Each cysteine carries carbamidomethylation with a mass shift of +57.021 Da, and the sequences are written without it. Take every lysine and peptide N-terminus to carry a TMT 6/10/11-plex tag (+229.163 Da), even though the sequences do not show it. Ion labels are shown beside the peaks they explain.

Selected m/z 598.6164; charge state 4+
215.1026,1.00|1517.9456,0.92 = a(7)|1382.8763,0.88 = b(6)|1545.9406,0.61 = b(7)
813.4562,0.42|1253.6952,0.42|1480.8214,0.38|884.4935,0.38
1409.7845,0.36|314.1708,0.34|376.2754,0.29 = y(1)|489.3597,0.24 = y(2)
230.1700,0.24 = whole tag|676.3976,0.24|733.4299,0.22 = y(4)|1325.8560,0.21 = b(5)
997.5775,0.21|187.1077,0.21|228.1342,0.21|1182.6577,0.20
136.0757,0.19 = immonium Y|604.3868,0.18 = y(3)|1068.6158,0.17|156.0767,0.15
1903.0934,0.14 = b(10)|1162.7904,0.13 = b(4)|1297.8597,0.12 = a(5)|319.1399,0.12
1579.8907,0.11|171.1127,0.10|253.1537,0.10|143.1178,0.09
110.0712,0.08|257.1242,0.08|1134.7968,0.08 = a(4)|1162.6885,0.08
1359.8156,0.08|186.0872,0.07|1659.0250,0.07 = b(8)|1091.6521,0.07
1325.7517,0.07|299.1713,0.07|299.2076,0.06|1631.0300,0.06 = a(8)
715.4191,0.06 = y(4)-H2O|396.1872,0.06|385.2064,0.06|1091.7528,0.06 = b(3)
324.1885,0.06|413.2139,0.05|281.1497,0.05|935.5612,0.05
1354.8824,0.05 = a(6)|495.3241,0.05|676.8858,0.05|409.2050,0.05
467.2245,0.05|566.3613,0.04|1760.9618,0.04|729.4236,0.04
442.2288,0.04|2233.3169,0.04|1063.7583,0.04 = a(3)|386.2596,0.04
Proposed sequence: KKFAYGYIEDLK
Assignment confidence: 99%
Competing matches: n/a
Mods: only the fixed ones; Matched intensity: 42%; Backbone bonds with an ion: 9 of 11; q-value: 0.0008; Protein: Leukocyte elastase inhibitor (SERPINB1, P30740)

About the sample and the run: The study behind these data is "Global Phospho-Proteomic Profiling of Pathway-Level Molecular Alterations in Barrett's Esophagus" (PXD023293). The biological material was derived from Homo sapiens. Digestion was done with trypsin. Note that the instrument was Q Exactive HF-X. Fragment m/z values are singly charged equivalents where a charge could be assigned, and as recorded otherwise.